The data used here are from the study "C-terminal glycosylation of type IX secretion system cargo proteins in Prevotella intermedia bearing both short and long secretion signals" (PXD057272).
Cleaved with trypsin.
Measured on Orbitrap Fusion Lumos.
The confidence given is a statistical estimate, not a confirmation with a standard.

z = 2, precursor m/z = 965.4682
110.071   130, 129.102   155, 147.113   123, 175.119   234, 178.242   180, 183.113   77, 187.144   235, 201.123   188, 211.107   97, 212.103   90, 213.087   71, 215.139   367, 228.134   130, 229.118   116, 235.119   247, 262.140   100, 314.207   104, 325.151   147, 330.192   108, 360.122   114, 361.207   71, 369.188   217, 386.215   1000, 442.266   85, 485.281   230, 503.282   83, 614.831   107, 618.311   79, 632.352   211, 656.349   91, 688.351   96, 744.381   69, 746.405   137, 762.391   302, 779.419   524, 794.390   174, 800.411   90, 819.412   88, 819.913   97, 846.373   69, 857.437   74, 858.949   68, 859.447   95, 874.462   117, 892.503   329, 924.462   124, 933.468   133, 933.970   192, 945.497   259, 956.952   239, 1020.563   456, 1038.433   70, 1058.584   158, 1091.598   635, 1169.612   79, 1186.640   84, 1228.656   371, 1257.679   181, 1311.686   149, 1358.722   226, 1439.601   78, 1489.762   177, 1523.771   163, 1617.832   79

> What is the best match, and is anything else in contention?
EVNPDM[Oxidation]HAQIFFVPNR, 0.99

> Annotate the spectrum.
386.215 [y3] | 1091.598 [y9] | 779.419 [y6] | 1020.563 [y8] | 1228.656 [y10] | 892.503 [y7] | 762.391 [y6-NH3] | 956.952 [precursor-NH3^2] | 175.119 [y1] | 485.281 [y4] | 369.188 [y3-NH3] | 632.352 [y5] | 933.970 [precursor-CH4SO^2 13C] | 201.123 [a2] | 794.390 [y13^2] | 1523.771 [y13-CH4SO] | 1311.686 [y11-CH4SO] | 325.151 [b3-H2O] | 933.468 [precursor-CH4SO^2] | 110.071 [imm. H] | 229.118 [b2] | 360.122 [PDM[Oxidation] internal] | 614.831 [y10^2] | 211.107 [b2-H2O] | 688.351 [y11^2] | 656.349 [y11-CH4SO^2] | 212.103 [NP internal] | 213.087 [PD internal] | 1038.433 [b9] | 846.373 [b8-CH4SO]
Likely also present: TLVQMTAQLAQKDNELK/2 at m/z 966.01, with 147.113 [y1] | 215.139 [b2] | 314.207 [b3] | 442.266 [b4] | 503.282 [y4] | 618.311 [y5] | 746.405 [y6] | 874.462 [y7] | 945.497 [y8] | 1058.584 [y9] | 1186.640 [y10] | 1257.679 [y11] | 1358.722 [y12] | 1489.762 [y13] | 1617.832 [y14]